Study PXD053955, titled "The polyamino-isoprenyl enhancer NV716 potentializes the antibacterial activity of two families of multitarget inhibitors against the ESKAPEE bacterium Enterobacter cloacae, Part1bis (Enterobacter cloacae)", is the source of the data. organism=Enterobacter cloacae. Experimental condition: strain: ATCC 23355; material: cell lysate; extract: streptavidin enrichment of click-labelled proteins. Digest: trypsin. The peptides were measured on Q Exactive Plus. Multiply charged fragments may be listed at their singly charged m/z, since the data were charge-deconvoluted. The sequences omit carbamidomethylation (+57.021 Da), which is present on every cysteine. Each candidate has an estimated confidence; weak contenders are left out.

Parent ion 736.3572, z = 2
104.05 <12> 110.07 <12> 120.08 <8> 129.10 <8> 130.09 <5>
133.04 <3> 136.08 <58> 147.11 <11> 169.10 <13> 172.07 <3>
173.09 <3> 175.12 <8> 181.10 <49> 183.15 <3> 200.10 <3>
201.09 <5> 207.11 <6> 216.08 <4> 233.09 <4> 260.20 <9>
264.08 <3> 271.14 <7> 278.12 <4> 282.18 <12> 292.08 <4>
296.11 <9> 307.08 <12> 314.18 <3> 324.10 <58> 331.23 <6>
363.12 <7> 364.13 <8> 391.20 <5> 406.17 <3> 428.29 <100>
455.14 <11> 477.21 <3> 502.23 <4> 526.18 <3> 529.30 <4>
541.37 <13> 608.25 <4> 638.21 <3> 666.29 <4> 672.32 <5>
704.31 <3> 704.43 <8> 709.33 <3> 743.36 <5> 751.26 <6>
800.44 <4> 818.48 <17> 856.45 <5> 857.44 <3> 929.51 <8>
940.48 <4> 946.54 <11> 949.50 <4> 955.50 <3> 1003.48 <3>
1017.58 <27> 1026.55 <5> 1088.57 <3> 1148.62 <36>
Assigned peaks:
m/z 147.11: y1
m/z 260.20: y2
m/z 331.23: y3
m/z 428.29: y4
m/z 541.37: y5
m/z 704.43: y6
m/z 818.48: y7
m/z 946.54: y8
m/z 1017.58: y9
m/z 1148.62: y10
m/z 324.10: b2
m/z 455.14: b3
m/z 526.18: b4
m/z 129.10: y1-H2O
m/z 130.09: y1-NH3
m/z 929.51: y8-NH3
m/z 751.26: b6-NH3
m/z 296.11: a2
m/z 169.10: int(PA)
m/z 200.10: int(AQ)
m/z 264.08: int(CM-CO)
m/z 278.12: int(NY)
m/z 282.18: int(LPA)
m/z 292.08: int(CM)
m/z 363.12: int(CMA)
m/z 391.20: int(NYL)
m/z 406.17: int(QNY)
m/z 477.21: int(AQNY)
m/z 104.05: immonium M
m/z 133.04: immonium C(cam)
m/z 136.08: immonium Y
Interpretation: YCMAQNYLPAIK
Probability correct: 0.50
Other candidates: YCMAQNYIPAIK (0.50)